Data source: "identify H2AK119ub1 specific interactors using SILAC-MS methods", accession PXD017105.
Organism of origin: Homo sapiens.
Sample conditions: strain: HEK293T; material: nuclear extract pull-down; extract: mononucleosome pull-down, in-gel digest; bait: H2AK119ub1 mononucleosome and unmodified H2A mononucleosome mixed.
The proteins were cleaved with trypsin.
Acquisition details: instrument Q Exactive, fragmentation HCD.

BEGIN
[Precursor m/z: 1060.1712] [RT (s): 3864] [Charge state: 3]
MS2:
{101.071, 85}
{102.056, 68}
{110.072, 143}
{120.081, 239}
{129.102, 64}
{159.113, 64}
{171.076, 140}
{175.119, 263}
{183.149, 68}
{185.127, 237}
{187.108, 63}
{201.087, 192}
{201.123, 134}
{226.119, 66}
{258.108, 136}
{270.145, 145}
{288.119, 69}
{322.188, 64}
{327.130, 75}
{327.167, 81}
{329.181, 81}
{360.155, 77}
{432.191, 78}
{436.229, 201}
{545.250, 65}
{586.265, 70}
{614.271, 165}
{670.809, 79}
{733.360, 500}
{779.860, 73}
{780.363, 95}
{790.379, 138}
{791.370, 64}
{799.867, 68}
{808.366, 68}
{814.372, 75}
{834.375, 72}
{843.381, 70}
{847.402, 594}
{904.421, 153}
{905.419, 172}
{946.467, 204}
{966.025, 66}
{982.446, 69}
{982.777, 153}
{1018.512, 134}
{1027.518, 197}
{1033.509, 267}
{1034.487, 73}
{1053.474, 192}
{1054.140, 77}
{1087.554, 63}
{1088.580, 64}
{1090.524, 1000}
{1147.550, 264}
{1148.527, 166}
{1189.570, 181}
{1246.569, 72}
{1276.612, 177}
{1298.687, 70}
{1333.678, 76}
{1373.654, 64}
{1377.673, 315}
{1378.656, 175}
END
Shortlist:
  TE(+57.02)QGGAHFSVSSLAEGSVTSVGSVNPAENFR (30%)
  (+57.02)-TEQGGAHFSVSSLAEGSVTSVGSVNPAENFR (5%)
Same sequence; the site is what is uncertain.
Assignments, taking the likeliest candidate: y10 = 1090.52, y7 = 847.40, y6 = 733.36, y13 = 1377.67, y9 = 1033.51, y23^2 = 1147.55, y1 = 175.12, immonium F = 120.08, int(LA) = 185.13, y8 = 946.47, y3 = 436.23, int(AE) = 201.09, b10-18 = 1053.47, y12 = 1276.61, b12-18^2 = 614.27, immonium H = 110.07, int(AEG) = 258.11, int(SL) = 201.12, b15^2+i = 780.36, immonium Q = 101.07, b13-18^2 = 670.81, b15^2 = 779.86, b17-17^2 = 843.38, b2 = 288.12, b16-17^2 = 799.87, b16^2 = 808.37, immonium E = 102.06, y2 = 322.19, int(SV-28) = 159.11, y28-17^2 = 1373.65, int(SV) = 187.11